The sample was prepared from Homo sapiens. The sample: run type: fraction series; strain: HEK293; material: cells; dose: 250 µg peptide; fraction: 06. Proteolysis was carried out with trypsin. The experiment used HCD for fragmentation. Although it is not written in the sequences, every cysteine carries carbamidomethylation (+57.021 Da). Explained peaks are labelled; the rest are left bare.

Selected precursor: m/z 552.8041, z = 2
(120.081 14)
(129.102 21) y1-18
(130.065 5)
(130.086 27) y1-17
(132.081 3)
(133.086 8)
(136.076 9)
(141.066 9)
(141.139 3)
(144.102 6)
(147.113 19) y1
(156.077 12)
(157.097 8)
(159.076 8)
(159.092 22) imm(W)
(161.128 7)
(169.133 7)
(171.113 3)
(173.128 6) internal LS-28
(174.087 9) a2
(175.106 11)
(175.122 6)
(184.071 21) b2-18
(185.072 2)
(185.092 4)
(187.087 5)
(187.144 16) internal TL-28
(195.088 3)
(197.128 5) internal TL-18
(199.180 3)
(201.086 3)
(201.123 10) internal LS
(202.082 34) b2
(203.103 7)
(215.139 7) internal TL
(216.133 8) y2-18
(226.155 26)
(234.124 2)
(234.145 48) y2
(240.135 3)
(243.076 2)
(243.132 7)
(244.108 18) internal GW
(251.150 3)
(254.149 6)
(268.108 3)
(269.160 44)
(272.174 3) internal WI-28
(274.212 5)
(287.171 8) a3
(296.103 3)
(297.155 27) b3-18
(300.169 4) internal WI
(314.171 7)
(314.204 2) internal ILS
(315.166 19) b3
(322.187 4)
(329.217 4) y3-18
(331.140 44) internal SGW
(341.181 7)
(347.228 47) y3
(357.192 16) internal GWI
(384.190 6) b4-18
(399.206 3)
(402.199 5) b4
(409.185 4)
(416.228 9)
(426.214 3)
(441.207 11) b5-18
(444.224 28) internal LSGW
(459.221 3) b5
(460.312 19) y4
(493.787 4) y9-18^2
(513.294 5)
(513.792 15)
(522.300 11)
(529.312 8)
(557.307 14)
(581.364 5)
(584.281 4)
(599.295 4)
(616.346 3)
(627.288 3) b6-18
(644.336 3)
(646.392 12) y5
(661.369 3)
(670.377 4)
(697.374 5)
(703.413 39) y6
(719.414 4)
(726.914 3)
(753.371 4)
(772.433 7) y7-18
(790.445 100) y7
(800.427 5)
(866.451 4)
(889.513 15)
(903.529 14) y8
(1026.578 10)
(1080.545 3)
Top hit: (carb)-GTLSGWILSK [very high]
Modified residues: carbamylation on the N-terminus; Elemental formula: C50H81N13O15; Calculated mass: 1103.5975 Da; Precursor error: -3.5 ppm; Backbone bonds with an ion: 8 of 9; Protein's organism: Homo sapiens; Measured neutral mass: 1103.594 Da; Residues whose order the peaks leave open: G1-T2